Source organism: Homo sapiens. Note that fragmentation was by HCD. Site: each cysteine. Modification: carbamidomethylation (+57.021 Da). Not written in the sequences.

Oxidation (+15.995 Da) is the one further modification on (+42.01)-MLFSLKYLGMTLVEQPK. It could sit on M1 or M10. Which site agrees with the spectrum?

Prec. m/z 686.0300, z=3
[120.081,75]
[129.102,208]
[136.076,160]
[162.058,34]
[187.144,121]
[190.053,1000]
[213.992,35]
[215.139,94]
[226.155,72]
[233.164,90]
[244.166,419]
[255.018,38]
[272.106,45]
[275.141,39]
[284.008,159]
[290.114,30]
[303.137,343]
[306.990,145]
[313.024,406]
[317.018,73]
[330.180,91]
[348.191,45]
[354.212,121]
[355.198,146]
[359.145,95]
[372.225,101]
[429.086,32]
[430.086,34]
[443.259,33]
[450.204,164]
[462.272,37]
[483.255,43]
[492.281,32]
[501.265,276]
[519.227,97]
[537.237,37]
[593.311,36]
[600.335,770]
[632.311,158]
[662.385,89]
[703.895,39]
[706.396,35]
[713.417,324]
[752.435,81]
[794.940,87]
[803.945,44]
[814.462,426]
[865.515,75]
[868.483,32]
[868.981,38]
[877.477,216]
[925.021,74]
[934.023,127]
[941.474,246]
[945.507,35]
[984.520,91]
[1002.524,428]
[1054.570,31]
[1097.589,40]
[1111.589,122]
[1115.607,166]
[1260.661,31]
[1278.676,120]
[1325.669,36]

Modification site M1, peptide (+42.01)-M(+15.99)LFSLKYLGMTLVEQPK. When tested against b1 at 190.053, b2 at 303.137 and y9 at 1002.524, the placement at M1 holds and the placement at M10 does not.

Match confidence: near certain, 99%
Ion assignments:
120.081 F immonium
129.102 y1-H2O
136.076 Y immonium
162.058 a1
187.144 internal-TL-CO
190.053 b1
215.139 internal-TL
226.155 y2-H2O
244.166 y2
272.106 internal-GMT-H2O
275.141 a2
290.114 internal-GMT
303.137 b2
330.180 internal-LFS-H2O
348.191 internal-LFS
354.212 y3-H2O
355.198 y3-NH3
372.225 y3
450.204 b3
462.272 internal-KYLG
483.255 y4-H2O
492.281 internal-SLKY
501.265 y4
519.227 b4-H2O
537.237 b4
600.335 y5
632.311 b5-H2O
703.895 y12²⁺
713.417 y6
794.940 y14-H2O²⁺
803.945 y14²⁺
814.462 y7
868.483 y15-H2O²⁺
868.981 y15-NH3²⁺
877.477 y15²⁺
925.021 y16-H2O²⁺
934.023 y16²⁺
941.474 b7
945.507 y8
984.520 y9-H2O
1002.524 y9
1054.570 b8
1097.589 y10-H2O
1111.589 b9
1115.607 y10
1260.661 y11-H2O
1278.676 y11
1325.669 b11-H2O